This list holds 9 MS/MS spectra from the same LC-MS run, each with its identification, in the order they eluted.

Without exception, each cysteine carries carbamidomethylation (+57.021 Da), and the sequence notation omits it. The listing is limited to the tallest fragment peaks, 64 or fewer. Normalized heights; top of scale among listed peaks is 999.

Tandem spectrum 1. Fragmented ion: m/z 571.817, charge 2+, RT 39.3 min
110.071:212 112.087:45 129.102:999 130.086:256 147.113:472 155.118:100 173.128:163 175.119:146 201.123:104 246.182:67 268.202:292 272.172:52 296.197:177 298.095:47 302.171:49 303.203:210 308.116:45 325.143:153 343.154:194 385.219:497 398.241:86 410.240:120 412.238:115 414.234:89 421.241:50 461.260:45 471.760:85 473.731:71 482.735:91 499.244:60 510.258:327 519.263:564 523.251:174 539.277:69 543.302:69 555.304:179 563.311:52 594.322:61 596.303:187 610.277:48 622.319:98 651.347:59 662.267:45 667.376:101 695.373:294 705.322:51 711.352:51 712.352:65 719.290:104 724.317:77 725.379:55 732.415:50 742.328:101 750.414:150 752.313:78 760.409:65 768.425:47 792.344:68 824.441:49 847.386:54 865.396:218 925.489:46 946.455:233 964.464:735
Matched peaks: y1 +R 175.119, y2 +P 272.172, y8^2+ 471.760, b2 +SL 201.123, b3 +T 302.171, y7-NH3 824.441, y8-NH3 925.489, a2 173.128, immonium R-NH3 112.087
Candidate peptides:
1) SLTVNEARPR: 90%
Chemical formula: C47H83N17O16 | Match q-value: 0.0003 | Taxon: Dehalobacter restrictus | Observed mass: 1141.619 Da | Stretches of unproven order: S1-L2, V4-R8

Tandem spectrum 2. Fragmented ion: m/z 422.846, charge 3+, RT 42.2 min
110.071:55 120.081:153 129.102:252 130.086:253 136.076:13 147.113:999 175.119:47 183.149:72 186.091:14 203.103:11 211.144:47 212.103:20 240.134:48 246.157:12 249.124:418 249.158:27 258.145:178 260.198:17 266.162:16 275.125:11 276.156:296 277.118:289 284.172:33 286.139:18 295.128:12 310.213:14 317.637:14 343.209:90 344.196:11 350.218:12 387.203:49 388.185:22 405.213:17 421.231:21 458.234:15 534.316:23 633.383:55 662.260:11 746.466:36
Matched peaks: y1 +R 175.119, y2 +A 246.157, y3 +P 343.209, y4 +D 458.234, b5 662.260, a2 203.103, immonium H 110.071, immonium F 120.081
Candidate peptides:
1) TEHM[+15.9949]FM[+15.9949]DPAR: 90%
Chemical formula: C52H79N15O18S2 | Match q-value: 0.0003 | Taxon: Dehalobacter restrictus | Observed mass: 1265.516 Da | Stretches of unproven order: T1-F5

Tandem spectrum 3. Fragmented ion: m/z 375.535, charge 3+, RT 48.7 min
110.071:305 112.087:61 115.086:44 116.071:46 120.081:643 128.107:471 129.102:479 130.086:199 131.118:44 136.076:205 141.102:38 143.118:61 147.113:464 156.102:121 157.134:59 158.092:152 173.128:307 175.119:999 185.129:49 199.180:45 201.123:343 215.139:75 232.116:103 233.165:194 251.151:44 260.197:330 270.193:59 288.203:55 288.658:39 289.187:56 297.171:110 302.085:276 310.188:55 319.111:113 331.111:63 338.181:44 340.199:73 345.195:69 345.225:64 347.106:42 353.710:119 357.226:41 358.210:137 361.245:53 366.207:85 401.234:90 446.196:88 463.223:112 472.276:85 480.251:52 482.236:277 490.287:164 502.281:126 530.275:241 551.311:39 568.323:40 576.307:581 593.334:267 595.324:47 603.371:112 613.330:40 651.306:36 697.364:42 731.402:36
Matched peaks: y1 +R 175.119, y2 +Y 338.181, y4 +GS 482.236, y5 +I 595.324, b2 +RL 270.193, b3 +M 401.234, b3^2+ 201.123, b4 +E 530.275, y1-NH3 158.092, a4 502.281, immonium R-NH3 112.087, immonium Y 136.076
Candidate peptides:
1) RLMEIGSYR: 99%
Chemical formula: C48H81N15O14S | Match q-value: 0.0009 | Taxon: Dehalobacter restrictus | Observed mass: 1123.583 Da | Stretches of unproven order: R1-L2, G6-S7

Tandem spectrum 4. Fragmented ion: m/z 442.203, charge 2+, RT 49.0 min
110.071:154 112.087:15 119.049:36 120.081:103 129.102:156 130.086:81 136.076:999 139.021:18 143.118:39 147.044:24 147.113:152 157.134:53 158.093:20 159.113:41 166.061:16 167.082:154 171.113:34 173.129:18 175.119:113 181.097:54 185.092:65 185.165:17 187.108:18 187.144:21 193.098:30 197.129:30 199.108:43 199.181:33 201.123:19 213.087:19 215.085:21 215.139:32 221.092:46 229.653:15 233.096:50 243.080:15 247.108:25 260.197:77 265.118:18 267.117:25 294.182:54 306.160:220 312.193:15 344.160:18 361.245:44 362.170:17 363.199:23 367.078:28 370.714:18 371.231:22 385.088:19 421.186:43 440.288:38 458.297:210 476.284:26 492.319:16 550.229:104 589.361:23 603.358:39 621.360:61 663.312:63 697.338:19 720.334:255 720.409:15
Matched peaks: y1 +R 175.119, y2 +M 306.160, y3 +D 421.186, y4 +E 550.229, y5 +I 663.312, y6 +G 720.334, b2 +YG 221.092, y1-NH3 158.093, a2 193.098, GI-CO internal 143.118, GI internal 171.113, immonium R-NH3 112.087, immonium Y 136.076
Candidate peptides:
1) YGIEDMR: 99%
Chemical formula: C37H58N10O13S | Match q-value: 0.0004 | Taxon: Dehalobacter restrictus | Observed mass: 882.391 Da | Stretches of unproven order: none

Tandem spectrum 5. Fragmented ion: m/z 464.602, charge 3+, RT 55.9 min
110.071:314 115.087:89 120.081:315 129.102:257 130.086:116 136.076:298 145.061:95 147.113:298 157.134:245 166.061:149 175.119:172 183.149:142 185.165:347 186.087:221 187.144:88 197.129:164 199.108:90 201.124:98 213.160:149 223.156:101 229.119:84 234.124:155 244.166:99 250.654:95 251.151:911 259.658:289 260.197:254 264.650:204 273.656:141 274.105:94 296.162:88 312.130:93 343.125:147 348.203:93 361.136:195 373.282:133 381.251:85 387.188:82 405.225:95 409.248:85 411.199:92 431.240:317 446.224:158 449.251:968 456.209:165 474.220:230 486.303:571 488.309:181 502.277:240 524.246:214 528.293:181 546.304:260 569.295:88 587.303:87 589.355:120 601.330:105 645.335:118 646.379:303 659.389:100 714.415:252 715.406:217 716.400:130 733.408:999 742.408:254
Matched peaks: y1 +K 147.113, y2 +L 260.197, y3 +L 373.282, y3^2+ 187.144, y4 +D 488.309, y5 +T 589.355, y6 +G 646.379, y7 +S 733.408, b2 +LH 251.151, b3 +P 348.203, b4 +T 449.251, b5 +P 546.304, b5^2+ 273.656, b6 +I 659.389, y1-H2O 129.102, y1-NH3 130.086, y7-H2O 715.406, b4-H2O 431.240, b5-H2O 528.293, b5-H2O^2+ 264.650, a2 223.156, SG internal 145.061, PT internal 199.108, IS internal 201.124, DL internal 229.119, GTD internal 274.105, PTP internal 296.162, SGTD internal 361.136, GTDL internal 387.188, PTPI internal 409.248, immonium H 110.071
Candidate peptides:
1) LHPTPISGTDLLK: 99%
Chemical formula: C63H106N16O19 | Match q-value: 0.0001 | Taxon: Dehalobacter restrictus | Observed mass: 1390.784 Da | Stretches of unproven order: L1-H2

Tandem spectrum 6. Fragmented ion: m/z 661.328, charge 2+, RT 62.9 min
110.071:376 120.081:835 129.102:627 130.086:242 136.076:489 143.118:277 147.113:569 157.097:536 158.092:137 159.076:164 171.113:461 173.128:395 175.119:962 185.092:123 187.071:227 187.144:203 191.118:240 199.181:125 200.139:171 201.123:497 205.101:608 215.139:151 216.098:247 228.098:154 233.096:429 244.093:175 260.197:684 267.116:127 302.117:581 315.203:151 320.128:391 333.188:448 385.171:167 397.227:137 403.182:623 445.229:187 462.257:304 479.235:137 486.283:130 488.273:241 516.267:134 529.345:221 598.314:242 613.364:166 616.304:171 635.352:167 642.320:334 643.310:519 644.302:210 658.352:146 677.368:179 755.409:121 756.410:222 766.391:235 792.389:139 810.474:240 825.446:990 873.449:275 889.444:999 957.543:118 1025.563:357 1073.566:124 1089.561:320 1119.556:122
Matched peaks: y1 +R 175.119, y5 677.368, y6 +D 792.389, y7 +P 889.444, y7^2+ 445.229, y9 +SL 1089.561, b2 +TM 233.096, b3 +S 320.128, y1-NH3 158.092, y5-CH4SO 613.364, y7-CH4SO 825.446, y9-CH4SO 1025.563, b3-H2O 302.117, a2 205.101
Candidate peptides:
1) TMSLPDELM[+15.9949]IR: 99%
Chemical formula: C55H96N14O19S2 | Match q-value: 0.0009 | Taxon: Dehalobacter restrictus | Observed mass: 1320.641 Da | Stretches of unproven order: T1-M2, E7-I10

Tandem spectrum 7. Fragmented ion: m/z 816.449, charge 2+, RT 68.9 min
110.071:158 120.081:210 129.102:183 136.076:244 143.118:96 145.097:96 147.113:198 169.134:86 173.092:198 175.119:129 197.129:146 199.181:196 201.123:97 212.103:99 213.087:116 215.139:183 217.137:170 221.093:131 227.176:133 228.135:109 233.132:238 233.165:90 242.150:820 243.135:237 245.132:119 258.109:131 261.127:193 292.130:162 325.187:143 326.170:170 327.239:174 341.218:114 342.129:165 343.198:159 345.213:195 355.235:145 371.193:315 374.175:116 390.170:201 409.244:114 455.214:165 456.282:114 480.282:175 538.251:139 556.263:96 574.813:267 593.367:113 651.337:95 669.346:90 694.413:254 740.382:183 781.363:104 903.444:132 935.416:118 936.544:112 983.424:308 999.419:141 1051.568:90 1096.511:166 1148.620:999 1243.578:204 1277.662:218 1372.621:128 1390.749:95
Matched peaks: y1 +K 147.113, y3 +YV 409.244, y4 +A 480.282, y5 +L 593.367, y6 +T 694.413, y8 +EI 936.544, y9 +D 1051.568, y10 +P 1148.620, y10^2+ 574.813, y11 +E 1277.662, y12 +I 1390.749, b3 +AGI 242.150, b4 +I 355.235, y1-H2O 129.102, a4 327.239, EPD internal 342.129, IEPD internal 455.214, PDEIT internal 556.263, PDEITL internal 669.346, immonium Y 136.076
Candidate peptides:
1) AGIIEPDEITLAYVK: 99%
Chemical formula: C75H122N16O24 | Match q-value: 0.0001 | Taxon: Dehalobacter restrictus | Observed mass: 1630.883 Da | Stretches of unproven order: A1-I3, E8-I9, Y13-V14

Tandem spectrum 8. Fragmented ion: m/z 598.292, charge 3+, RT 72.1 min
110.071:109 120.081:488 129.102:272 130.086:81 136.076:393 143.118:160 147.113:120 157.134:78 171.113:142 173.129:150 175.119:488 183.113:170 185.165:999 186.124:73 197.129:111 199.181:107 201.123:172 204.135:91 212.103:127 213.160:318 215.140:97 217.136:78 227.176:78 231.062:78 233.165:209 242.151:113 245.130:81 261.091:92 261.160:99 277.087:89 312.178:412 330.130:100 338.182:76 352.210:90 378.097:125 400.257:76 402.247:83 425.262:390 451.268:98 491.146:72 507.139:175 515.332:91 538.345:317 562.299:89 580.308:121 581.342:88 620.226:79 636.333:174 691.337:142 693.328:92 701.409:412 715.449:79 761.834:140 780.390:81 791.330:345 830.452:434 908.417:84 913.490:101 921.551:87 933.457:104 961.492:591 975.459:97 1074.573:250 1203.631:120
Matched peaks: y1 +R 175.119, y2 +H 312.178, y3 +I 425.262, y4 +L 538.345, y5 +Y 701.409, y6 +E 830.452, y7 +M 961.492, y8 +L 1074.573, b2 +IV 213.160, y4-NH3^2+ 261.160, a2 185.165, LI-CO internal 199.181, LM-CO internal 217.136, LI internal 227.176, DD internal 231.062, LM internal 245.130, ME internal 261.091, M[+15.9949]E internal 277.087, VDD internal 330.130, DDM[+15.9949] internal 378.097, DDM[+15.9949]E internal 507.139, immonium H 110.071, immonium Y 136.076
Candidate peptides:
1) IVDDM[+15.9949]ELMEYLIHR: 99%
Chemical formula: C78H125N19O25S2 | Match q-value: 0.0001 | Observed mass: 1791.854 Da | Stretches of unproven order: I1-V2, D3-E6

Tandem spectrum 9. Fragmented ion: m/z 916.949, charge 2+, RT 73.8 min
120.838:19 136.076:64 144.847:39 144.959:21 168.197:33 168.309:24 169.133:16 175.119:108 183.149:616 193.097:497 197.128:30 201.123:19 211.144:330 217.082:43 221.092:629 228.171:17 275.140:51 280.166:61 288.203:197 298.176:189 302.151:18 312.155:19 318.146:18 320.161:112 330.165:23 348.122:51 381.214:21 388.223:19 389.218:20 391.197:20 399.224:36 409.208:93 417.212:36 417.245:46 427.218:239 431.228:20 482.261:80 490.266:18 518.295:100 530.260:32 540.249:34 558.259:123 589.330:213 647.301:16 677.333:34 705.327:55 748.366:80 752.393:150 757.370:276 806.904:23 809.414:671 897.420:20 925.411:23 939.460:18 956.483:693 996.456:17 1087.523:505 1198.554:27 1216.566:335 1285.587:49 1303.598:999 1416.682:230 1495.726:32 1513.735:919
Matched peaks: y1 +R 175.119, y2 +L 288.203, y3 +E 417.245, y4 +T 518.295, y5 +A 589.330, y6 +Y 752.393, y7 +G 809.414, y8 +F 956.483, y9 +M 1087.523, y10 +E 1216.566, y11 +S 1303.598, y12 +L 1416.682, y13 +P 1513.735, y13^2+ 757.370, y14^2+ +V 806.904, b2 +GY 221.092, b3 +V 320.161, b4 +P 417.212, y8-NH3 939.460, y10-H2O 1198.554, y11-H2O 1285.587, y13-H2O 1495.726, y13-H2O^2+ 748.366, b3-H2O 302.151, a2 193.097, a4 389.218, VP-CO internal 169.133, PL-CO internal 183.149, VP internal 197.128, LS internal 201.123, PL internal 211.144, SE internal 217.082, PLS-H2O internal 280.166, PLS internal 298.176, LSE-H2O internal 312.155, LSE internal 330.165, SEM internal 348.122, PLSE internal 427.218, PLSEM internal 558.259, PLSEMF internal 705.327, immonium Y 136.076
Candidate peptides:
1) GYVPLSEMFGYATELR: 99%
Chemical formula: C84H125N19O25S | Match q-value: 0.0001 | Taxon: Dehalobacter restrictus | Observed mass: 1831.883 Da | Stretches of unproven order: G1-Y2

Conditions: Taxon: Dehalobacter restrictus. Proteolysis was carried out with trypsin. These are HCD spectra acquired on Orbitrap Exploris 480.